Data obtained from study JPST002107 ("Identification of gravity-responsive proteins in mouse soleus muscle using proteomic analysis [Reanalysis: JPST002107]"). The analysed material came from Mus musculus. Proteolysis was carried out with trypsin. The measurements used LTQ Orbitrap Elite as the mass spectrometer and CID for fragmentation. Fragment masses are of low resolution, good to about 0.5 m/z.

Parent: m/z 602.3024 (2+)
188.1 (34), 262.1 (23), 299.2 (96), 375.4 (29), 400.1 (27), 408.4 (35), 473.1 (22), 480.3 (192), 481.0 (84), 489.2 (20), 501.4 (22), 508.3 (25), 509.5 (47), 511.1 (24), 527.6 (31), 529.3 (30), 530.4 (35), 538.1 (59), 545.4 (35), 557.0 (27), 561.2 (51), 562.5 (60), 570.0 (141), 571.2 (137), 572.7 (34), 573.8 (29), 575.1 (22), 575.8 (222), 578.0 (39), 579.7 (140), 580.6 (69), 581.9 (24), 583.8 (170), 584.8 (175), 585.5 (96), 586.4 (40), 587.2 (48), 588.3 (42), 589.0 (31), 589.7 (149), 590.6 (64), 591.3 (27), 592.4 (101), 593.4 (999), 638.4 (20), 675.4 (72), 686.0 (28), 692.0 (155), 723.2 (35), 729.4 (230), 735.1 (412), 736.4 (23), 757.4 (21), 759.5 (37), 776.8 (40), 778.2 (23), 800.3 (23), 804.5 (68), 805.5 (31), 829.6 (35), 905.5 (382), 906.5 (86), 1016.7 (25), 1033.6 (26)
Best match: (cam)-LQTENGELSR
Confidence: 0.75
Neutral mass: 1202.590 Da
Peak identities: 262.1 y2, 375.4 y3, 675.4 y6, 804.5 y7, 905.5 y8, 1033.6 y9, 299.2 b2, 529.3 b4, 593.4 parent-18^2, 805.5 y7 13C, 906.5 y8 13C